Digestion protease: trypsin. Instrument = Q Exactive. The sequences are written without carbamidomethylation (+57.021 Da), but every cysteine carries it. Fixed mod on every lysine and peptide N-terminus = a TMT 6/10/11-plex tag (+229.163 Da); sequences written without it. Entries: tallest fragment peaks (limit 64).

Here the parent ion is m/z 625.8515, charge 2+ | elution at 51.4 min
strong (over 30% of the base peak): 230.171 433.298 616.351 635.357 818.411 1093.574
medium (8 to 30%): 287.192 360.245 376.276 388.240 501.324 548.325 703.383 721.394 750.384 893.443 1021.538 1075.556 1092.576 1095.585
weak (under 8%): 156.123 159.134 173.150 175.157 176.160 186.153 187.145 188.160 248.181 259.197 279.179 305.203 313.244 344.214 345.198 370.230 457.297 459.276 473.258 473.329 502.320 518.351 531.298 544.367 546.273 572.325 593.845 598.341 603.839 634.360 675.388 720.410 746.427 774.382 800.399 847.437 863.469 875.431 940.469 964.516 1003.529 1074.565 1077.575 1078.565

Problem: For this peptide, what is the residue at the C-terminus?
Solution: Lysine, i.e. K.

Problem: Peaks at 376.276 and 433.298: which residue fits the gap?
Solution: For a gap of 57.022, the match is glycine (G), with residue mass 57.021.

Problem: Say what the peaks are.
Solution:
376.276: y1
433.298: y2
548.325: y3
635.357: y4
750.384: y5
863.469: y6
964.516: y7
287.192: b1
388.240: b2
501.324: b3
616.351: b4
703.383: b5
818.411: b6
875.431: b7
531.298: y3-NH3
370.230: b2-H2O
598.341: b4-H2O
800.399: b6-H2O
259.197: a1
360.245: a2
473.329: a3
675.388: a5
847.437: a7
230.171: intact tag

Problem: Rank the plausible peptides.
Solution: GTLDSN[+0.9840]GK
P(correct): 99%

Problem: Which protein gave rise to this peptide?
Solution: Mitochondrial import receptor subunit TOM40 (TOM40, P23644), residues 316 to 323.

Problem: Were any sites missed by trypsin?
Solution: Count: 0.